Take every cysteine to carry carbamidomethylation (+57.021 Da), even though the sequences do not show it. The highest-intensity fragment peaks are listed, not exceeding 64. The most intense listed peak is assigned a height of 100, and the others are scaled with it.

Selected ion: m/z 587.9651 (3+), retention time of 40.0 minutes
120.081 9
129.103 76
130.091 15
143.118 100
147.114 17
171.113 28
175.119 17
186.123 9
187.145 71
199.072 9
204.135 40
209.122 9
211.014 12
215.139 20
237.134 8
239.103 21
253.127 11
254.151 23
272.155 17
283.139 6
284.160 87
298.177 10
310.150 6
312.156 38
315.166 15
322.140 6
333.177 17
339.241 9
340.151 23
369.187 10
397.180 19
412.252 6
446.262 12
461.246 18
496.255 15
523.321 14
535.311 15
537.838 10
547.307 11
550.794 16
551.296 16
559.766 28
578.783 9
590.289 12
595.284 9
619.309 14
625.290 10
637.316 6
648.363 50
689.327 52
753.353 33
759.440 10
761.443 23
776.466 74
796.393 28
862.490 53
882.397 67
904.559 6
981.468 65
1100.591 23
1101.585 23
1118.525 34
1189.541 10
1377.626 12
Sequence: GITISTAHVEYETANR
ID confidence: 99%
Alternatives: nothing close
Calculated mass: 1760.8693 Da; Precursor error: +2.3 ppm; Share of listed intensity explained: 41%; Backbone bonds with an ion: 10 of 15; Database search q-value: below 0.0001; From protein: Elongation factor Tu (tuf1, Q2YM08); Protein positions: 55-70; Taxon: Brucella abortus; Observed mass: 1760.873 Da; Residues the ladder does not order: G1-I2, T3-I4, S5-T6, T13-N15
What each peak is:
143.118 a2
171.113 b2
175.119 y1
187.145 int. IT-CO
215.139 int. IT
237.134 int. HV
254.151 b3-H2O
310.150 int. TAH
397.180 int. STAH
461.246 y4
559.766 y9^2
590.289 y5
595.284 y10^2
689.327 y12^2
753.353 y6
796.393 y14^2
882.397 y7
981.468 y8
1118.525 y9

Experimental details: Sample organism: Brucella abortus. Sample details: strain: 104-M; material: cells. Proteins were digested with trypsin. Mass spectrometer: Q Exactive.